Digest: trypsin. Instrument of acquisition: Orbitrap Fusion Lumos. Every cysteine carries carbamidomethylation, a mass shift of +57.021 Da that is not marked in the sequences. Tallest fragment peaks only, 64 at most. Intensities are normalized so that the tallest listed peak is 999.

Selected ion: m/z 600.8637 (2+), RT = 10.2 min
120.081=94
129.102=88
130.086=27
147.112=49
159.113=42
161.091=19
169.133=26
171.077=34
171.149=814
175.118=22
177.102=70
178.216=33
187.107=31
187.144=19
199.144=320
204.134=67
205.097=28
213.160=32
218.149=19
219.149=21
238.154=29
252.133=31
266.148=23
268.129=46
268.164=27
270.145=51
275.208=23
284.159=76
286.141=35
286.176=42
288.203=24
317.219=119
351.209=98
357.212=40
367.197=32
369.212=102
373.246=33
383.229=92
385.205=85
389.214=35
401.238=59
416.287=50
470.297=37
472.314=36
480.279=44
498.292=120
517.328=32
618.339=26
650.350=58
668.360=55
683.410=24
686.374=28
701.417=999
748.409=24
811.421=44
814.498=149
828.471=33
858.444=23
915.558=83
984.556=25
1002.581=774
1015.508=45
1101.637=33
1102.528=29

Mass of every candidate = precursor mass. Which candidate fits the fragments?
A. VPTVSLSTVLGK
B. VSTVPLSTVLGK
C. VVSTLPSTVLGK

C, i.e. VVSTLPSTVLGK.

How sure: confident, 99%
Peak assignments:
129.102 y1-H2O
130.086 y1-NH3
147.112 y1
171.149 a2
187.107 y2-NH3
199.144 b2
204.134 y2
213.160 internal-VL
268.129 internal-PST-H2O
268.164 b3-H2O
286.141 internal-PST
286.176 b3
317.219 y3
351.209 y7^2
369.212 b4-H2O
385.205 internal-PSTV
401.238 internal-VSTL
416.287 y4
498.292 internal-PSTVL
517.328 y5
683.410 y7-H2O
701.417 y7
814.498 y8
915.558 y9
984.556 y10-H2O
1002.581 y10
1101.637 y11